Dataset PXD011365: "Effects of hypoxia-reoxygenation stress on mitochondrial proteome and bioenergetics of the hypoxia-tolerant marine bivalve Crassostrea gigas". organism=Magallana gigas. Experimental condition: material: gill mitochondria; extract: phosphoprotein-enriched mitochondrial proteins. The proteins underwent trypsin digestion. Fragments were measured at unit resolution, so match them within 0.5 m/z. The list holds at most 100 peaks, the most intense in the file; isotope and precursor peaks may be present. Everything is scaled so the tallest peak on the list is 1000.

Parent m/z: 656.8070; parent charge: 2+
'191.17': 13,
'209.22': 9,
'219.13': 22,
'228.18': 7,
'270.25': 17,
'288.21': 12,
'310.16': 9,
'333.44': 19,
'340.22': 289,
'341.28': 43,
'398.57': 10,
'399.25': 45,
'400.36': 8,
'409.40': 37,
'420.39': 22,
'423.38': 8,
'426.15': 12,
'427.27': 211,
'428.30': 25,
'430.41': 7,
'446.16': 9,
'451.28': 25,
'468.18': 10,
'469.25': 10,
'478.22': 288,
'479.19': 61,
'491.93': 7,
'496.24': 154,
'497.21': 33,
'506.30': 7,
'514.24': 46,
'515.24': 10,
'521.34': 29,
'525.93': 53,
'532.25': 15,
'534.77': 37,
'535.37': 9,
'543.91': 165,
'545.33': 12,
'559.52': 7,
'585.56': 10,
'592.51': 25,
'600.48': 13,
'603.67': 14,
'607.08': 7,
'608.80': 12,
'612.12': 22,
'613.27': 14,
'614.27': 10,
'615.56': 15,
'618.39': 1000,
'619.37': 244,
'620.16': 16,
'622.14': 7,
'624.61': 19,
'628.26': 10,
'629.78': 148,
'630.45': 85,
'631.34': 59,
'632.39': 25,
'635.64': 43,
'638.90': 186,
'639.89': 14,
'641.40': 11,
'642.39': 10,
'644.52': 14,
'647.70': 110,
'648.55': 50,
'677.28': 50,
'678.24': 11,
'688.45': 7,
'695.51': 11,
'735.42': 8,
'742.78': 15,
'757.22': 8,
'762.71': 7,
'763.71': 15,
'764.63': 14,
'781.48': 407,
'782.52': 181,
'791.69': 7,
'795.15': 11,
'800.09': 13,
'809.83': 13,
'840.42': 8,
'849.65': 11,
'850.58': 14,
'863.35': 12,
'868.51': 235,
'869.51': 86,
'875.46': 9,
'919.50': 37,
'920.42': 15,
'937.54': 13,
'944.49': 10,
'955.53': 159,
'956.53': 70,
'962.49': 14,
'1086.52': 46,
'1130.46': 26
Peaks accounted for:
420.39: y4
521.34: y5 +T
618.39: y6 +P
781.48: y7 +Y
868.51: y8 +S
955.53: y9 +S
478.22: y9^2
1086.52: y10 +M
543.91: y10^2
592.51: y11^2 +P
340.22: b3-H2O
427.27: b4-H2O
514.24: b5-H2O
677.28: b6-H2O
647.70: precursor-H2O^2
428.30: b4-H2O+i
515.24: b5-H2O+i
619.37: y6+i
678.24: b6-H2O+i
782.52: y7+i
869.51: y8+i
956.53: y9+i
Best hit: EPMSSYPTSSVK (confidence 99%)
Mods: none
Chemical formula: C56H89N13O21S
Theoretical neutral mass: 1311.6017 Da
Precursor error: -1.7 ppm
Explained intensity: 67%
Bonds covered: 8 of 11
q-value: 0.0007
Order not shown by the fragments: S9-K12